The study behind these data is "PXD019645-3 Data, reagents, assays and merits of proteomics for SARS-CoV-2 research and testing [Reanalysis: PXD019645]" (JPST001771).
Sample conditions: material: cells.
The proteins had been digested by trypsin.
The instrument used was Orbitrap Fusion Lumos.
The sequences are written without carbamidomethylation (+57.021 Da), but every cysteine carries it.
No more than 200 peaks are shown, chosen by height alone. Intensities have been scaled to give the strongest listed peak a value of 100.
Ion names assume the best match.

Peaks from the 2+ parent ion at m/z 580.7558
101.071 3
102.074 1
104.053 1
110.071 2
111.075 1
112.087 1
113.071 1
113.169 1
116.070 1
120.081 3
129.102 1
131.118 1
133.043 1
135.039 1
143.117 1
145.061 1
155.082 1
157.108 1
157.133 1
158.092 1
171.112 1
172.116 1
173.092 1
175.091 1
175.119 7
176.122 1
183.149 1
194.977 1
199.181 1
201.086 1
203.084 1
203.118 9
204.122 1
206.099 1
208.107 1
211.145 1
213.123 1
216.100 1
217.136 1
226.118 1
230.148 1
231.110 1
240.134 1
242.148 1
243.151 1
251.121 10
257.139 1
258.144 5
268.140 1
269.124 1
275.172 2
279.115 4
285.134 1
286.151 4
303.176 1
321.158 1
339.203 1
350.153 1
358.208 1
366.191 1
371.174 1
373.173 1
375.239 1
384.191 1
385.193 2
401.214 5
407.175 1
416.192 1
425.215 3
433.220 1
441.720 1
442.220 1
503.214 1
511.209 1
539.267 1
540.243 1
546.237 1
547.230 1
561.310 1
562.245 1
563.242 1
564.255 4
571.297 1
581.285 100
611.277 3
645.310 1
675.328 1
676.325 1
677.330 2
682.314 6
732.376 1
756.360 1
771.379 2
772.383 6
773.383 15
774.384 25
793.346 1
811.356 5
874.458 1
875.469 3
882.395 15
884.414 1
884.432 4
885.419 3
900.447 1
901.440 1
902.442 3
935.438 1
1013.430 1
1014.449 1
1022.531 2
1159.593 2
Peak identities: y1 +R (175.119) | y3 +SY (425.215) | y4 +D (540.243) | y5 +A (611.277) | y6 +A (682.314) | y7 +E (811.356) | y8 +A (882.395) | y9 +M (1013.430) | b2 +FM (279.115) | b3 +A (350.153) | y1-H2O (157.108) | y1-NH3 (158.092) | y2-NH3 (321.158) | y7-H2O (793.346) | a2 (251.121) | immonium M (104.053) | immonium R-NH3 (112.087) | immonium F (120.081) | y1 13C (176.122)
Best match: FMAEAADSYR (secure)
Molecular formula: C50H73N13O17S
Theoretical neutral mass: 1159.4968 Da
Precursor error: +0.2 ppm
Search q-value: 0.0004
Order not fixed by the main ion series: S8-Y9